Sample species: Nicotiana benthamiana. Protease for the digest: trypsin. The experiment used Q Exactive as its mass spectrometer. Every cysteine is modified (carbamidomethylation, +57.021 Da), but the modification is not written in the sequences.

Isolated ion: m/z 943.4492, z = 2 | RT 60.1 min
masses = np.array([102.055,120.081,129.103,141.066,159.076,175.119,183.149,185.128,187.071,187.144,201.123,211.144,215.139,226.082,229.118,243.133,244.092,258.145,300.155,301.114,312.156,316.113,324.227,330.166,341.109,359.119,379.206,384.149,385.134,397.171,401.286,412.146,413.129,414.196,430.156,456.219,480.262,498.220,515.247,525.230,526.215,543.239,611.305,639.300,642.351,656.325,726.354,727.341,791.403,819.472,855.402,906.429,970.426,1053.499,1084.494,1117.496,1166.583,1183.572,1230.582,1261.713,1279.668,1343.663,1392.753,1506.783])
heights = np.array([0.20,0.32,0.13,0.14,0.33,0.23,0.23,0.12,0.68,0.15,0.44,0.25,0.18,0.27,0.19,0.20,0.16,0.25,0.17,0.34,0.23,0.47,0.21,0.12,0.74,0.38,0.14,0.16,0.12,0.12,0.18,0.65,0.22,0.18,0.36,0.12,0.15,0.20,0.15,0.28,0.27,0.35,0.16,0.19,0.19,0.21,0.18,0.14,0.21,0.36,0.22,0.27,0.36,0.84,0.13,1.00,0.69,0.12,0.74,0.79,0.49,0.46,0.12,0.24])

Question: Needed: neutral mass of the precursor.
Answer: Evaluating 2 × (m/z − 1.00728) gives 1884.884 Da.

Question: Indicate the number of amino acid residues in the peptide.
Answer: Length: 16 residues.

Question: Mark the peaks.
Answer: 102.055 = a1, 120.081 = imm F, 141.066 = internal TG-H2O, 159.076 = internal TG, 175.119 = y1, 185.128 = internal AL, 187.071 = internal DA, 201.123 = internal EV-CO, 226.082 = b2-H2O, 229.118 = internal EV, 244.092 = b2, 300.155 = internal DAL, 301.114 = internal NDA, 341.109 = b3-H2O, 359.119 = b3, 379.206 = y3, 412.146 = b4-H2O, 413.129 = b4-NH3, 414.196 = internal NDAL, 430.156 = b4, 515.247 = a5, 525.230 = b5-H2O, 526.215 = b5-NH3, 543.239 = b5, 639.300 = b6-NH3, 656.325 = b6, 726.354 = y6, 791.403 = y7-CH4SO, 855.402 = y7, 906.429 = y8-CH4SO, 970.426 = y8, 1053.499 = y9-CH4SO, 1117.496 = y9, 1166.583 = y10-CH4SO, 1230.582 = y10, 1279.668 = y11-CH4SO, 1343.663 = y11, 1392.753 = y12-CH4SO

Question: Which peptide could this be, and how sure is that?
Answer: ENDALLIFDEVM[+15.9949]TGFR [90%]